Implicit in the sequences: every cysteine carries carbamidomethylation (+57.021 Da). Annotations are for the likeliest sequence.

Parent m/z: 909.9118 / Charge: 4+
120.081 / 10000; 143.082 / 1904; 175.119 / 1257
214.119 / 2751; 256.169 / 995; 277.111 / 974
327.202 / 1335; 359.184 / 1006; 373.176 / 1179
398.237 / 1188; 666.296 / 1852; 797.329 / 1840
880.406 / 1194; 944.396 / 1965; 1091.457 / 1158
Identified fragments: 120.081 immonium F | 143.082 b2 | 175.119 y1 | 214.119 b3 | 327.202 b4 | 398.237 b5 | 666.296 y5 | 797.329 y6 | 944.396 y7 | 1091.457 y8
Top hit: AAALAVGYEGAGTVEFIFDNDTGEFFFMEM(ox)NTR
Conf.: likely, 80%
Also possible: AAALAVGYEGAGTVEFIFDNDTGEFFFM(ox)EMNTR (unlikely, 10%)
Too few site-determining ions to place the modification firmly.
Protein match: 3-methylcrotonyl-CoA carboxylase subunit alpha (MccA) (KXV57_004123, A0A9P8NIW8) | Species: Aspergillus fumigatus | Measured neutral mass: 3635.618 Da

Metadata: The sample was obtained from Aspergillus fumigatus CEA10. Experimental condition: strain: CEA10; extract: SDS buffer extract. The proteins underwent trypsin digestion. Spectra were acquired on Q Exactive HF.